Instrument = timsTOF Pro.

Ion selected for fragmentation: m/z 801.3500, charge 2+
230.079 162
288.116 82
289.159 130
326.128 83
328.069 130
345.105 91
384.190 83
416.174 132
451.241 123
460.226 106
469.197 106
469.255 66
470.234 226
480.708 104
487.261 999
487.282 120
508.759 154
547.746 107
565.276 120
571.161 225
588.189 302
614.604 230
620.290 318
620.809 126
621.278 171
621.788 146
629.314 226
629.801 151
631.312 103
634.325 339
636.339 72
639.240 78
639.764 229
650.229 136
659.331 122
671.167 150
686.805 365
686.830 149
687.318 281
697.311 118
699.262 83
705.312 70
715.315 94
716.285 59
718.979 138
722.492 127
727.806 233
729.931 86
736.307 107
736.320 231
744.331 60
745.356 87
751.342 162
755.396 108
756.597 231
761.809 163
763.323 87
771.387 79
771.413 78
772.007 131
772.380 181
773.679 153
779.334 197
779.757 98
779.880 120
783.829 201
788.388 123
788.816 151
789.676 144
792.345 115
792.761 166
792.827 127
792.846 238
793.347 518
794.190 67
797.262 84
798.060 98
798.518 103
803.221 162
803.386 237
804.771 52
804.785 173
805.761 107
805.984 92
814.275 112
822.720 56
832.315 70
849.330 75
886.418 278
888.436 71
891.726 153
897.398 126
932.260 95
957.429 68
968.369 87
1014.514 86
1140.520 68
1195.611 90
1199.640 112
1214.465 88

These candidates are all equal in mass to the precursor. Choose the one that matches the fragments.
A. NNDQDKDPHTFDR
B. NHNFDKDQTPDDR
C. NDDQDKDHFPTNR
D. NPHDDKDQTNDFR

Which one? C, NDDQDKDHFPTNR. b and y ions with a match: 5 for A, 1 for B, 15 for C and 1 for D.

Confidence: 99%
What each peak is: 230.079 (b2); 289.159 (y2); 345.105 (b3); 469.255 (y4-H2O); 470.234 (y4-NH3); 487.261 (y4); 565.276 (y9^2); 571.161 (b5-NH3); 588.189 (b5); 620.290 (y10-H2O^2); 629.314 (y10^2); 634.325 (y5); 686.805 (y11^2); 699.262 (b6-NH3); 716.285 (b6); 744.331 (y12^2); 771.387 (y6); 792.345 (parent-H2O^2); 792.846 (parent-NH3^2); 814.275 (b7-NH3); 886.418 (y7); 968.369 (b8); 1014.514 (y8)